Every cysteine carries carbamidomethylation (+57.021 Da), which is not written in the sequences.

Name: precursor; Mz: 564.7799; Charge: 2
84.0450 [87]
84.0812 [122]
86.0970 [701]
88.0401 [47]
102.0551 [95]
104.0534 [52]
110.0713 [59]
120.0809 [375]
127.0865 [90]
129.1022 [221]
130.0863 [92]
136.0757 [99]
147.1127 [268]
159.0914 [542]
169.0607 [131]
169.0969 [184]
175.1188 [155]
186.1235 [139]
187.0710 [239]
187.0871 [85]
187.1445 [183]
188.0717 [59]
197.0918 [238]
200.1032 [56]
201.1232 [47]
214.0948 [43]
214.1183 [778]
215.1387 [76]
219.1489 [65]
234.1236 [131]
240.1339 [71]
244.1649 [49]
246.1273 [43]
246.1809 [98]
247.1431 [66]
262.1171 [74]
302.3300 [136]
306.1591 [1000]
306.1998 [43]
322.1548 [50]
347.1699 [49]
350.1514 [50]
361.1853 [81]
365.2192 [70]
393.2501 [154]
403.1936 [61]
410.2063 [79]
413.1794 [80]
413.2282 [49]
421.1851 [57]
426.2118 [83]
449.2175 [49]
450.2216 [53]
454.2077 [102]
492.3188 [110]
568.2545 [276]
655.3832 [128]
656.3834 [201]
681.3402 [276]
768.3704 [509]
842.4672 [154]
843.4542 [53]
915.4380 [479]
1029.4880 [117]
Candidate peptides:
- VNFSIFDMR (99%)
Modifications: none
Monoisotopic mass: 1127.5434 Da
Cleavages seen: 8 of 8
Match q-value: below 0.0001
Ion assignments: {"y2": 306.1591, "b2": 214.1183, "imm(L/I)": 86.0970, "y6": 768.3704, "y7": 915.4380, "imm(F)": 120.0809, "y5": 681.3402, "y4": 568.2545, "b2-NH3": 197.0918, "y1": 175.1188, "a2": 186.1235, "internal NF-CO": 234.1236, "y8": 1029.4880, "b3": 361.1853, "internal NF": 262.1171, "y3": 421.1851, "imm(M)": 104.0534, "y7-H2O++": 449.2175, "internal SI": 201.1232, "imm(D)": 88.0401}

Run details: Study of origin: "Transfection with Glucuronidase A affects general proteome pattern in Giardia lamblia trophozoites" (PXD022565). The sample was prepared from Giardia duodenalis assemblage B. Sample conditions: strain: WBC6; material: trophozoites; genotype: wild type (untransfected); medium: modified TYI-S-33. Digestion: trypsin. For these measurements the instrument was Q Exactive HF and fragmentation was done by HCD.